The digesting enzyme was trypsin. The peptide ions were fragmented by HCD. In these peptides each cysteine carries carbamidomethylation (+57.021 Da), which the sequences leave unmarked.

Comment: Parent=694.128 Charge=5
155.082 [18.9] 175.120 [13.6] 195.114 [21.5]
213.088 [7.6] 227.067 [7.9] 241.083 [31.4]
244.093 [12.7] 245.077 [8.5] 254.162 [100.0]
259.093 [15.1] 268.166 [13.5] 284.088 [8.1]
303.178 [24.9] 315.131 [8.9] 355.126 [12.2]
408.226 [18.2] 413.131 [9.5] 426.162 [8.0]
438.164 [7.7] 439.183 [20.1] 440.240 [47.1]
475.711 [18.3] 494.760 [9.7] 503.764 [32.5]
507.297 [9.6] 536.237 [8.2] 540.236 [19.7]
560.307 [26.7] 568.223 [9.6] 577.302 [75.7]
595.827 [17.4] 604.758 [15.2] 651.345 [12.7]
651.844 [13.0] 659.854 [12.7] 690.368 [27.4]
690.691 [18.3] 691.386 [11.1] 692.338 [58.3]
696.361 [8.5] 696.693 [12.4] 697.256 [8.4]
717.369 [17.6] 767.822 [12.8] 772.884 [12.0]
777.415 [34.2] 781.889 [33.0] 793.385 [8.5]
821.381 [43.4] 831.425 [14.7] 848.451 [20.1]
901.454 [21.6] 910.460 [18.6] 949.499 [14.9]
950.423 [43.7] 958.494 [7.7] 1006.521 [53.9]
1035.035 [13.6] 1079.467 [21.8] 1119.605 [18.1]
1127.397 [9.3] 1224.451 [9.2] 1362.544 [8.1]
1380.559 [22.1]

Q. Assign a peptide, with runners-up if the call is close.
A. RPPPEDEEEEGDPGLGTVEDQALGTASLHHQR
Confidence in the match: high

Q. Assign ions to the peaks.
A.
m/z 175.120: y1 +R
m/z 303.178: y2 +Q
m/z 440.240: y3 +H
m/z 777.415: y6 +SLH
m/z 848.451: y7 +A
m/z 949.499: y8 +T
m/z 1006.521: y9 +G
m/z 503.764: y9^2
m/z 1119.605: y10 +L
m/z 560.307: y10^2
m/z 595.827: y11^2 +A
m/z 659.854: y12^2 +Q
m/z 717.369: y13^2 +D
m/z 781.889: y14^2 +E
m/z 831.425: y15^2 +V
m/z 910.460: y17^2 +GT
m/z 696.361: y20^3 +PGL
m/z 254.162: b2 +RP
m/z 692.338: b6
m/z 821.381: b7 +E
m/z 950.423: b8 +E
m/z 1079.467: b9 +E
m/z 540.236: b9^2
m/z 604.758: b10^2 +E
m/z 1380.559: b12 +GD
m/z 767.822: b14^2 +PG
m/z 494.760: y9-H2O^2
m/z 651.345: y12-NH3^2
m/z 772.884: y14-H2O^2
m/z 901.454: y17-H2O^2
m/z 958.494: y18-NH3^2
m/z 1035.035: y20-H2O^2
m/z 1362.544: b12-H2O
m/z 793.385: a7
m/z 155.082: internal PG
m/z 195.114: internal PP
m/z 213.088: internal DP
m/z 227.067: internal ED-H2O
m/z 241.083: internal EE-H2O
m/z 244.093: internal DQ
m/z 245.077: internal ED
m/z 259.093: internal EE
m/z 268.166: internal PGL
m/z 315.131: internal DQA
m/z 439.183: internal PPED
m/z 536.237: internal PPPED
m/z 568.223: internal PPEDE
m/z 651.844: y12-NH3^2 M+1
m/z 696.693: y20^3 M+1

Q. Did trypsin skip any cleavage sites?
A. No site was missed.

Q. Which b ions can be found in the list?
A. b2, b6, b7, b8, b9, b10, b12 and b14.

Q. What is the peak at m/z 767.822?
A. The peak at m/z 767.822 is assigned to b14^2, which represents the first 14 residues (RPPPEDEEEEGDPG), charge 2+.

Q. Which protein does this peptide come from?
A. Potassium voltage-gated channel subfamily A member 5 (KCNA5, P22460), residues 90 to 121.